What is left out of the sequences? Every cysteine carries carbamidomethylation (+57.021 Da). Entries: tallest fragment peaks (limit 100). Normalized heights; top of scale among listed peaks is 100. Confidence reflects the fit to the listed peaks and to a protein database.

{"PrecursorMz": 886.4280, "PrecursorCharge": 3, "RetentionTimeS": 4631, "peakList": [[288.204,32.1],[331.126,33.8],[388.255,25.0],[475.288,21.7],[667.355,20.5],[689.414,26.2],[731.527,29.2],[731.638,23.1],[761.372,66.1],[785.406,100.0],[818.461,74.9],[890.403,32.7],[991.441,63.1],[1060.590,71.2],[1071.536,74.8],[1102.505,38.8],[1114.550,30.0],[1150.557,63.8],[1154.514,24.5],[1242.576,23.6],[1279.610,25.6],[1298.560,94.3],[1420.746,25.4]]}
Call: VGSDASSQQEFTSCLK[GG]ETLSGLAK (0.90)
Formula: C110H181N31O43S | Calculated mass: 2656.2650 Da | Share of listed intensity explained: 37% | Bond coverage: 9 of 23 | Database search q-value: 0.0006 | Source protein: Peroxisomal biogenesis factor 19 (Pex19, Q8VCI5) | Location: 115-138 | Residues the ladder does not order: G2-A5, S6-T12, C14-L15, T18-L19, G21-K24
Explained peaks: {"int GSDA": 331.126, "y4+": 388.255, "y5+": 475.288, "y11++": 667.355, "y7+": 689.414, "y8+": 818.461, "y9+": 1060.590, "y19++": 1114.550, "y22-NH3++": 1242.576, "y23++": 1279.610, "y12+": 1420.746}

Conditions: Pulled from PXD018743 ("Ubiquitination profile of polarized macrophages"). Sample organism: Mus musculus. Proteins were proteolysed with trypsin. Fragmentation: HCD; instrument: Q Exactive.